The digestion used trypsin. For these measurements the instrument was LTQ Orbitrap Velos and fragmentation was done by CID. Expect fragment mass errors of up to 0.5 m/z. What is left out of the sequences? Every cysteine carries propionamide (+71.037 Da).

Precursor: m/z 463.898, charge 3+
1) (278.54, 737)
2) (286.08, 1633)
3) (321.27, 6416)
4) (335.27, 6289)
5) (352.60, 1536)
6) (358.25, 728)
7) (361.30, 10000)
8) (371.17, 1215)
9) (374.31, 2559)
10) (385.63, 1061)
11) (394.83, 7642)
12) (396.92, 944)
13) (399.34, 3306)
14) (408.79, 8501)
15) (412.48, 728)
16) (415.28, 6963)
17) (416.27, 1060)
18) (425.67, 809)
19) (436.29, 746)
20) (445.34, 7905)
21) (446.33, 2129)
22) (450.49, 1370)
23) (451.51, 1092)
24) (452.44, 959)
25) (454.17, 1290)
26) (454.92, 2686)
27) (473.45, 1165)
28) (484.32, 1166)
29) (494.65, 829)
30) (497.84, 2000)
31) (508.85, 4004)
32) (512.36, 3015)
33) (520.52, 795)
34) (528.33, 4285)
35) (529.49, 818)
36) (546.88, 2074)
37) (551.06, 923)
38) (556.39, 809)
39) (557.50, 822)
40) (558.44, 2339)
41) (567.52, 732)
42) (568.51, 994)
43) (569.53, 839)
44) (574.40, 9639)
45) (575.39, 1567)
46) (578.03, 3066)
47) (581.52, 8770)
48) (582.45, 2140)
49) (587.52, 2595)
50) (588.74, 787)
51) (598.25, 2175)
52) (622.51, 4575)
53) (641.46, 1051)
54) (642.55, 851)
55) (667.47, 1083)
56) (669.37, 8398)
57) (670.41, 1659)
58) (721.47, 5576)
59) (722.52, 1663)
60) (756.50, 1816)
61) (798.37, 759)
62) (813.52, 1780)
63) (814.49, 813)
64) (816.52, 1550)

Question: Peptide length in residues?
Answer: 11 amino acid residues.

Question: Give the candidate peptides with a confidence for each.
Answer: YRDYAFEAVQK
How sure: firm

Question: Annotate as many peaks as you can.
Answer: y6++ at 361.30, y5 at 574.40, b6++ at 408.79, b5 at 669.37, y4 at 445.34, b5++ at 335.27, y6 at 721.47, b10++ at 622.51, b8++ at 508.85, y3 at 374.31, b9++ at 558.44, b4 at 598.25, y4 M+1 at 446.33, y6 M+1 at 722.52, b5 M+1 at 670.41, y5 M+1 at 575.39, b6 at 816.52, b7++ at 473.45, y7++ at 396.92, b6-H2O at 798.37

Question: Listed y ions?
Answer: y3, y4, y5, y6 and y7.

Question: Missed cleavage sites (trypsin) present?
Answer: 1 altogether: after R2.

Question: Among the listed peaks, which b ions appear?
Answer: b4, b5, b6, b7, b8, b9 and b10.